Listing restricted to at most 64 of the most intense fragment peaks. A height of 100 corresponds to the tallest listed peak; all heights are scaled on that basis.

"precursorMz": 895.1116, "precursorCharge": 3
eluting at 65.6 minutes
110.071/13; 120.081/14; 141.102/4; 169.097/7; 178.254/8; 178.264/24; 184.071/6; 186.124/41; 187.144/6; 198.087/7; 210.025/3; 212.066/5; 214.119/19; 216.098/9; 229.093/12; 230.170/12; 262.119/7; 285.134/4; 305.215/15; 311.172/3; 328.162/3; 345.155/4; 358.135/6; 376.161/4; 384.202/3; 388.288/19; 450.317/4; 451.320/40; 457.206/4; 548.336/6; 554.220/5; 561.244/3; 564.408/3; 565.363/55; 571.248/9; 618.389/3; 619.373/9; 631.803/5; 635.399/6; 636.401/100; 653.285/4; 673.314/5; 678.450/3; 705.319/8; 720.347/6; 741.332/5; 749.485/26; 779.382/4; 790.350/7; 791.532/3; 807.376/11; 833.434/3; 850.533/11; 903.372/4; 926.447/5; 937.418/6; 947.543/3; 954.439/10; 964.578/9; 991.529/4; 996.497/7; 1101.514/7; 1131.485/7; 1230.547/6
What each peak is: {"y1 +K(+304.21)": 451.320, "y2 +N": 565.363, "y3 +A": 636.401, "y4 +I": 749.485, "y5 +T": 850.533, "y6 +N": 964.578, "b2 +NV": 214.119, "b3 +N": 328.162, "b5 +NE": 571.248, "b7 +VH": 807.376, "b8 +F": 954.439, "b9 +F": 1101.514, "b10 +E": 1230.547, "y2-NH3": 548.336, "y3-H2O": 618.389, "y3-NH3": 619.373, "y6-NH3": 947.543, "b5-NH3": 554.220, "b6-NH3": 653.285, "b7-NH3": 790.350, "b8-NH3": 937.418, "a2": 186.124, "a7": 779.382, "a8": 926.447, "internal NT-H2O": 198.087, "internal NT": 216.098, "internal NN": 229.093, "internal NF": 262.119, "internal HF": 285.134, "internal NNE": 358.135, "internal NNF": 376.161, "internal VHF": 384.202, "internal VNNE": 457.206, "internal HFFE": 561.244, "immonium H": 110.071, "immonium F": 120.081, "intact tag": 305.215}
Call: NVNNEVHFFENNNFNTIANK(+304.21)
Probability: 0.99
Other candidates: nothing close
Modifications: a TMTpro tag on K20
Formula: C112[13C]7H176N32[15N]2O37
Precursor error: +0.7 ppm
Share of listed intensity explained: 74%
Cleavages seen: 13 of 19
Source protein: Eukaryotic translation initiation factor 2A (Eif2a, Q8BJW6)
Residues: 145-164
Order not shown by the fragments: N1-V2, N4-E5, V6-H7, N11-F14

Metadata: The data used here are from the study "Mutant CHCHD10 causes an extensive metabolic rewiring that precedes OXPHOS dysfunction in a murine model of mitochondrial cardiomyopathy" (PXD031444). Sample source (organism): Mus musculus. Experimental condition: material: heart. Digestion protease: trypsin. Note that the data were acquired on Orbitrap Fusion Lumos with HCD fragmentation.